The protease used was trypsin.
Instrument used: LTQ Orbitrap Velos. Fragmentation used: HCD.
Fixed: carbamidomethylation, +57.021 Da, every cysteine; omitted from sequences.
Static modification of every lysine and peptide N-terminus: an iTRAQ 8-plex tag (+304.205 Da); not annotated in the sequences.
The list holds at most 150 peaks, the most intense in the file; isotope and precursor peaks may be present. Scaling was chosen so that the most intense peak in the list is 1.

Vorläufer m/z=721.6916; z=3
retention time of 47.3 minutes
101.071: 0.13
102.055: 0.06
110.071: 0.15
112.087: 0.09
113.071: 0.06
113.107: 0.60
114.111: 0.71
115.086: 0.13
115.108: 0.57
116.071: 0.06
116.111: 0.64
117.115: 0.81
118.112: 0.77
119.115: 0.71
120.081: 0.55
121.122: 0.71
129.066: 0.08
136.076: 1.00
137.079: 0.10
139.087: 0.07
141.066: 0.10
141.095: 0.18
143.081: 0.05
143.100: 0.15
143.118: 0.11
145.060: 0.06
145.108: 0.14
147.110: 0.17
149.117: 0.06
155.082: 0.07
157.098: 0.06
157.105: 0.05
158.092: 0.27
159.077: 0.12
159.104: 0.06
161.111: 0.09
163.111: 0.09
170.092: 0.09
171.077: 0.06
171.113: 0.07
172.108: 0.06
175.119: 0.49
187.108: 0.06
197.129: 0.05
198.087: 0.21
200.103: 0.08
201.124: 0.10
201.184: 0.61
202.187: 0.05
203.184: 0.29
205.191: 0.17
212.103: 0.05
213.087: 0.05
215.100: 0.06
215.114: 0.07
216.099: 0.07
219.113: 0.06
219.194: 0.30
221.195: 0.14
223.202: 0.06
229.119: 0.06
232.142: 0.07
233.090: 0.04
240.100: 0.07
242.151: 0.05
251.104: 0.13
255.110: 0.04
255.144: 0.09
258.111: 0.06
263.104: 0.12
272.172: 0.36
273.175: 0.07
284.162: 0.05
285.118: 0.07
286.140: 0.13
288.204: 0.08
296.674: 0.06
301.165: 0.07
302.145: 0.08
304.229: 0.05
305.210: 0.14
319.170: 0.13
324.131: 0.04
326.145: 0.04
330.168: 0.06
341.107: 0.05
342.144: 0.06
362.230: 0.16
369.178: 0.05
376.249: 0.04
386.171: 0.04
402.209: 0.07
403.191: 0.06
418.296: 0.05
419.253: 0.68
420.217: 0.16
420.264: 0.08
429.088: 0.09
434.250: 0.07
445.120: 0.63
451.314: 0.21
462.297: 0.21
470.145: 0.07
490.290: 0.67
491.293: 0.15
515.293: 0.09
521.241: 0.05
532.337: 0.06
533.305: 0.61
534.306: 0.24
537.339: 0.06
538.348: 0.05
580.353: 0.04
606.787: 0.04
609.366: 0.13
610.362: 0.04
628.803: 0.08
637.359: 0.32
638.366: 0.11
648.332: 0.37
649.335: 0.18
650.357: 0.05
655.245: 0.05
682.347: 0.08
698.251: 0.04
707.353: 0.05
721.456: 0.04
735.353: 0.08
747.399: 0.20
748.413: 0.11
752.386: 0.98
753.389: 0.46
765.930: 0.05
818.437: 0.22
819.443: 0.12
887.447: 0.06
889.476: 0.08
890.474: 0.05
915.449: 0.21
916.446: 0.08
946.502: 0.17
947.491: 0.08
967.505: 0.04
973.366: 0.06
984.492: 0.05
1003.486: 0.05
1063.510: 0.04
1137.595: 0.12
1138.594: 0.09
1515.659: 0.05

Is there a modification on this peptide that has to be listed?
No, nothing to report.

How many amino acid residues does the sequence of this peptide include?
Residue count: 19.

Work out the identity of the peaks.
101.07 internal-GA-CO, 112.09 Imm-R-NH3, 113.11 reporter, 114.11 reporter, 115.09 internal-AA-CO, 115.11 reporter, 116.11 reporter, 117.12 reporter, 118.11 reporter, 119.12 reporter, 121.12 reporter, 129.07 internal-GA, 136.08 Imm-Y, 137.08 Imm-Y iso1, 141.07 internal-GT-H2O, 143.08 internal-AA, 143.12 internal-AV-CO, 145.06 internal-SG, 157.11 y1-H2O, 158.09 y1-NH3, 159.08 internal-GT, 171.11 internal-AV, 175.12 y1, 187.11 internal-VD-CO, 198.09 internal-GGT-H2O, 200.10 internal-GAA, 201.12 internal-DL-CO, 215.10 internal-VD, 215.11 y2-NH3, 216.10 internal-GGT, 219.11 internal-AF, 229.12 internal-DL, 232.14 y2, 233.09 internal-YS-H2O, 242.15 internal-AAV, 251.10 internal-YS, 263.10 internal-FD, 286.14 internal-AVD, 301.17 y3-H2O, 302.15 y3-NH3, 305.21 cleaved tag, 319.17 y3, 330.17 internal-DLT, 402.21 y4-H2O, 403.19 y4-NH3, 419.25 b1, 420.22 y4, 420.26 b1 iso1, 462.30 a2, 490.29 b2, 491.29 b2 iso1, 515.29 y5-H2O, 533.31 y5, 534.31 y5 iso1, 609.37 a3, 610.36 a3 iso1, 637.36 b3, 638.37 b3 iso1, 648.33 y6, 649.34 y6 iso1, 735.35 b4-NH3, 747.40 y7, 748.41 y7 iso1, 752.39 b4, 753.39 b4 iso1, 818.44 y8, 819.44 y8 iso1, 887.45 a5, 889.48 y9, 890.47 y9 iso1, 915.45 b5, 916.45 b5 iso1, 946.50 y10, 947.49 y10 iso1

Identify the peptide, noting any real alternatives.
NAFDYSGGTGAAVDLTSGR - 99%

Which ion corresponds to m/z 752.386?
m/z 752.386, ion b4, the first 4 residues (NAFD), charge 1+.

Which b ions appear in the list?
b1, b2, b3, b4 and b5.

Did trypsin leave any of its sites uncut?
It has none.

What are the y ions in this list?
y1, y2, y3, y4, y5, y6, y7, y8, y9 and y10.